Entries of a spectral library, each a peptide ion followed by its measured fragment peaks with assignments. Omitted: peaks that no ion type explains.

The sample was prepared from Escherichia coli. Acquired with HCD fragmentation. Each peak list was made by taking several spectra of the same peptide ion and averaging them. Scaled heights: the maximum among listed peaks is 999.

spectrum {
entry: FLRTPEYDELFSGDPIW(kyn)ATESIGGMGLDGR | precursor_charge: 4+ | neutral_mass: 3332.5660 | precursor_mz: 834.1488
1) 232.143 (298) (y2)
2) 233.167 (51) (a2)
3) 243.136 (59) (internal EL)
4) 347.171 (64) (y3)
5) 401.221 (124) (internal PIW(kyn))
6) 511.755 (86) (b8^2)
7) 517.277 (274) (y5)
8) 576.277 (190) (b9^2)
9) 632.819 (150) (b10^2)
10) 648.319 (97) (y6)
11) 705.341 (333) (y7)
12) 744.404 (97) (b6)
13) 762.360 (999) (y8)
14) 875.443 (161) (y9)
15) 907.479 (108) (b7)
16) 962.473 (287) (y10)
17) 1022.501 (183) (b8)
18) 1091.515 (136) (y11)
19) 1151.548 (538) (b9)
20) 1192.569 (203) (y12)
21) 1263.611 (134) (y13)
22) 1264.629 (441) (b10)
23) 1411.700 (108) (b11)
24) 1435.685 (61) (y14-H2O)
25) 1453.686 (142) (y14)
26) 1670.777 (147) (b14)
}
Assignment confidence: almost certain

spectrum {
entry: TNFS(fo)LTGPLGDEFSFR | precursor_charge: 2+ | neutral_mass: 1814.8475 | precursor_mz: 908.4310
1) 175.121 (217) (y1)
2) 183.151 (72) (internal PL-CO)
3) 197.130 (47) (internal LT-H2O)
4) 211.146 (71) (internal PL)
5) 215.141 (84) (internal LT)
6) 216.100 (585) (b2)
7) 234.126 (51) (internal NF-CO)
8) 262.120 (258) (internal NF)
9) 363.169 (166) (b3)
10) 409.221 (87) (y3)
11) 460.181 (114) (b4-H2O)
12) 556.295 (101) (y4)
13) 674.322 (81) (b6-H2O)
14) 685.334 (223) (y5)
15) 800.367 (75) (y6)
16) 857.385 (271) (y7)
17) 970.476 (64) (y8)
18) 1067.524 (540) (y9)
19) 1106.535 (53) (y10-H2O)
20) 1124.545 (999) (y10)
21) 1207.583 (45) (y11-H2O)
22) 1208.597 (58) (y11-H2O iso1)
23) 1225.593 (989) (y11)
24) 1338.677 (224) (y12)
}
Assignment confidence: almost certain